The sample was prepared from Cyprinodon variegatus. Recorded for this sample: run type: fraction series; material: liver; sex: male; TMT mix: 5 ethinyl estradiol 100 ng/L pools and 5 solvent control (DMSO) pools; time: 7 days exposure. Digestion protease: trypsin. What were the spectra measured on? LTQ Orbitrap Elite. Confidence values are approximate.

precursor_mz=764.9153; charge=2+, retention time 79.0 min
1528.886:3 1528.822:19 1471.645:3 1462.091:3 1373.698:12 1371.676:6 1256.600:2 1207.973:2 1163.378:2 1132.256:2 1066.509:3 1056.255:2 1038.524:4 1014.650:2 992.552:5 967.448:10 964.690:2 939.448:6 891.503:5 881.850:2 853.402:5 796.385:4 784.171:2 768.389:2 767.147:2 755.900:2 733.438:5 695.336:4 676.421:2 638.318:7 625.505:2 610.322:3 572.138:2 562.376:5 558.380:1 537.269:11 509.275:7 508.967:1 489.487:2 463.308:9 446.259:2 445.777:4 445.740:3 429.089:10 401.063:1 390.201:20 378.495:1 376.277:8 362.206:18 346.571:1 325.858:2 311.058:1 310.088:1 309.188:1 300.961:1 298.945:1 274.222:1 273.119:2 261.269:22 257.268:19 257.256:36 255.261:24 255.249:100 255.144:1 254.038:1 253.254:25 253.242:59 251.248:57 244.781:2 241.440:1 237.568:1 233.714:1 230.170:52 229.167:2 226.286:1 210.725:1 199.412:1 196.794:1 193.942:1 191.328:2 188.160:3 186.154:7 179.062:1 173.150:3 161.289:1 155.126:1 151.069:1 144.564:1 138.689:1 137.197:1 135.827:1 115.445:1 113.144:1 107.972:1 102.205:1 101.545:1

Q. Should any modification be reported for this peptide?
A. Yes, the peptide bears a TMT 6/10/11-plex tag on the N-terminus, carbamidomethylation on C1 and a TMT 6/10/11-plex tag on K10.

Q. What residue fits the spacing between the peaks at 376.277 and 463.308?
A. The residue mass of serine (S) is 87.032, which matches the gap of 87.031.

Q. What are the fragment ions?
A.
ion	m/z
y(1)	376.277
y(2)	463.308
y(3)	562.376
y(4)	676.421
y(5)	733.438
y(7)	891.503
y(7)^2	446.259
y(8)	992.552
b(1)	390.201
b(2)	537.269
b(3)	638.318
b(4)	695.336
b(5)	796.385
b(6)	853.402
b(7)	967.448
b(8)	1066.509
a(1)	362.206
a(2)	509.275
a(3)	610.322
a(5)	768.389
a(8)	1038.524
precursor-H2O^2	755.900
precursor	1528.822
tag ion	230.170

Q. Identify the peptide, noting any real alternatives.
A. [TMT6plex]-C[Carbamidomethyl]FTGTGNVSK[TMT6plex]
Estimated probability: 99%
Other contenders: none in contention